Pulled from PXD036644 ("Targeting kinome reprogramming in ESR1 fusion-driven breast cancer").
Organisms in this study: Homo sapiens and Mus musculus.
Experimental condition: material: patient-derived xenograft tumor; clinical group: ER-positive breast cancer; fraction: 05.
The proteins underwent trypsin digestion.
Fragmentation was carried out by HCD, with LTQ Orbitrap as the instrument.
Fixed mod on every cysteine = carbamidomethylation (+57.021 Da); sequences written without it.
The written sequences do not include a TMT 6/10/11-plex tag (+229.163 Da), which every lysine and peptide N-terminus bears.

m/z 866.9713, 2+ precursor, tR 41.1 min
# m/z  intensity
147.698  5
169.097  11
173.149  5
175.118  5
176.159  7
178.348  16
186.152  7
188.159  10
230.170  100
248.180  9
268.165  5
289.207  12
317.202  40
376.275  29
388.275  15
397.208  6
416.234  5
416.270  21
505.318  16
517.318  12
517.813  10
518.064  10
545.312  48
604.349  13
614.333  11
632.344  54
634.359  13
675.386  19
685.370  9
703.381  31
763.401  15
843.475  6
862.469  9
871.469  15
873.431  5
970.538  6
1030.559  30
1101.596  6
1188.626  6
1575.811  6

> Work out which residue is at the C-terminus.
Lysine [K].

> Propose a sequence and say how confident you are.
#1 SVESAPAVEEEK - 0.99

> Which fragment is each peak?
m/z 376.275: y1
m/z 505.318: y2
m/z 634.359: y3
m/z 763.401: y4
m/z 862.469: y5
m/z 1030.559: y7
m/z 1101.596: y8
m/z 1188.626: y9
m/z 317.202: b1
m/z 416.270: b2
m/z 545.312: b3
m/z 632.344: b4
m/z 703.381: b5
m/z 871.469: b7
m/z 970.538: b8
m/z 614.333: b4-H2O
m/z 685.370: b5-H2O
m/z 289.207: a1
m/z 388.275: a2
m/z 517.318: a3
m/z 604.349: a4
m/z 675.386: a5
m/z 843.475: a7
m/z 169.097: int AP
m/z 268.165: int PAV
m/z 397.208: int PAVE
m/z 230.170: tag ion

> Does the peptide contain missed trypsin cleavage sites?
None were missed.